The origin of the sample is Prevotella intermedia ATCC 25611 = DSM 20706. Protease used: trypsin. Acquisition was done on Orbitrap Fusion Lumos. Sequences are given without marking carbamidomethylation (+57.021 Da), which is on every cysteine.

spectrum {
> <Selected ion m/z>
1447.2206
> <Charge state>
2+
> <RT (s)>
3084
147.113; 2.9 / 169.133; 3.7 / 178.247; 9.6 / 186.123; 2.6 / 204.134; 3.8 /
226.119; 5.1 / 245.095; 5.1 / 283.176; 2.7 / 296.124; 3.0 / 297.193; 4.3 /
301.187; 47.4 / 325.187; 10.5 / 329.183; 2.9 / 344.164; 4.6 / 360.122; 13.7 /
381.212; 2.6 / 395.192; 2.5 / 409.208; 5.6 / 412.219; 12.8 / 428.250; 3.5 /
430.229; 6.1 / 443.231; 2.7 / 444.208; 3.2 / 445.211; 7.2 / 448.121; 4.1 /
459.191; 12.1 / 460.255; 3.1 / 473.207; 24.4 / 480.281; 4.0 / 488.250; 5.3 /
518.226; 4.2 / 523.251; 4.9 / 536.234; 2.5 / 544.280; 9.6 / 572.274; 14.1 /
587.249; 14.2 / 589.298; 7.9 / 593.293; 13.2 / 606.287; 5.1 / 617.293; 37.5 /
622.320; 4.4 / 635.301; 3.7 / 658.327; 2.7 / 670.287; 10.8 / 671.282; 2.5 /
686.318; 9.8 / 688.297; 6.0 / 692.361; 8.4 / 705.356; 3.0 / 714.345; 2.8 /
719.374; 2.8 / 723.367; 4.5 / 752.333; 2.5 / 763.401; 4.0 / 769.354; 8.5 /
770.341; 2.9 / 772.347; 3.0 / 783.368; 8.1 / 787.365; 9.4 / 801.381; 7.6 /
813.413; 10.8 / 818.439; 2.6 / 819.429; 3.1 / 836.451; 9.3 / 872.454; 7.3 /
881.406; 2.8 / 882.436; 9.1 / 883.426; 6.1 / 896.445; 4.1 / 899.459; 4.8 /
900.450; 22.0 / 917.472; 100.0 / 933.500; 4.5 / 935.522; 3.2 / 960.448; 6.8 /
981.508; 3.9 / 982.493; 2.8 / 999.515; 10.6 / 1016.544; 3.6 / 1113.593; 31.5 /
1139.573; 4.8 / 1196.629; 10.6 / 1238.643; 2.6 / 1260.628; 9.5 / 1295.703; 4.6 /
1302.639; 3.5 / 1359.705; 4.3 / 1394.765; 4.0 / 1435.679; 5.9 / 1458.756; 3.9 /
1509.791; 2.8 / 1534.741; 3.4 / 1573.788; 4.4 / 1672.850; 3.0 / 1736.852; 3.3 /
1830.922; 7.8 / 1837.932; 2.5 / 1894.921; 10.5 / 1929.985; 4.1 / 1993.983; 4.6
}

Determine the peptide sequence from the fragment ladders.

Neutral mass 2892.427 Da (precursor m/z 1447.2206, 2+).

y series read C-terminus first; origin at water plus a proton (19.018):
y1 147.113: +128.095 = K
y2 204.134: +57.021 = G
y3 301.187: +97.053 = P
y4 430.229: +129.042 = E
y5 593.293: +163.064 = Y
y6 692.361: +99.068 = V
y7 763.401: +71.040 = A
y9 917.472: +154.071 = perhaps G + P (order unknown)
y10 1016.544: +99.072 = V
y11 1113.593: +97.049 = P
y12 1260.628: +147.035 = M(+15.99)
y13 1359.705: +99.077 = V
y14 1458.756: +99.051 = V
y15 1573.788: +115.032 = D
y16 1736.852: +163.064 = Y
y18 1894.921: +158.069 = perhaps A + S, or G + T (order unknown)
y19 1993.983: +99.062 = V
What is left from the last y ion to MH+: 899.45 = a gap of unknown composition

Reading from the N-terminal end, the b series starts at a proton (1.007):
b ion 344.164: +343.157 = a gap of unknown composition
b ion 459.191: +115.027 = D
b ion 572.274: +113.083 = L/I
b ion 686.318: +114.044 = N
b ion 787.365: +101.047 = T
b ion 900.450: +113.085 = L/I
b ion 999.515: +99.065 = V
b ion 1435.679: +436.164 = a gap of unknown composition
b ion 1534.741: +99.062 = V

The steps fix [343.157 Da]DLNTLV[158.069 Da]YDVVM[+15.9949]PV[154.071 Da]AVYEPGK, where a mass stands for residues that they leave open. Read L as L or I.

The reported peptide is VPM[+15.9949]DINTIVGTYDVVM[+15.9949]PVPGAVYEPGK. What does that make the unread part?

343.157 Da is VPM[+15.9949], whose residues add up to 343.157.
158.069 Da is GT, whose residues add up to 158.069.
154.071 Da is PG, whose residues add up to 154.074.
Peptide mass: 2892.429 Da (calculated).

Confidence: 99%
Fragment annotation: 917.472 -> y9, 301.187 -> y3, 617.293 -> int PGAVYE, 1113.593 -> y11, 473.207 -> int PM[+15.9949]DI, 900.450 -> b8, 587.249 -> int PM[+15.9949]DIN, 572.274 -> b5, 360.122 -> int PM[+15.9949]D, 593.293 -> y5, 412.219 -> y4-H2O, 459.191 -> b4, 999.515 -> b9, 1196.629 -> y12-CH4SO, 1894.921 -> y18, 325.187 -> int VPGA, 686.318 -> b6, 544.280 -> a5, 1260.628 -> y12, 787.365 -> b7, 836.451 -> b8-CH4SO, 882.436 -> b8-H2O, 769.354 -> b7-H2O, 692.361 -> y6, 1830.922 -> y18-CH4SO, 872.454 -> a8, 883.426 -> b8-NH3, 430.229 -> y4, 688.297 -> int PM[+15.9949]DINT, 1435.679 -> b13, 488.250 -> int PGAVY, 226.119 -> int PGA, 245.095 -> int PM[+15.9949], 899.459 -> y9-H2O, 1139.573 -> b11-H2O, 1993.983 -> y19, 1295.703 -> y13-CH4SO, 344.164 -> b3, 723.367 -> b7-CH4SO, 1573.788 -> y15, 622.320 -> b6-CH4SO, 1359.705 -> y13, 1929.985 -> y19-CH4SO, 1394.765 -> y14-CH4SO, 763.401 -> y7, 981.508 -> b9-H2O, 1458.756 -> y14, 204.134 -> y2, 169.133 -> a2, 1016.544 -> y10, 1302.639 -> b12-H2O, 428.250 -> int NTIV, 1534.741 -> b14, 1736.852 -> y16, 444.208 -> int DINT, 935.522 -> b9-CH4SO, 1672.850 -> y16-CH4SO, 329.183 -> int INT, 770.341 -> b7-NH3, 147.113 -> y1, 1509.791 -> y15-CH4SO, 982.493 -> b9-NH3, 283.176 -> y3-H2O, 443.231 -> int VVM[+15.9949]P, 658.327 -> a6, 186.123 -> y2-H2O, 395.192 -> b4-CH4SO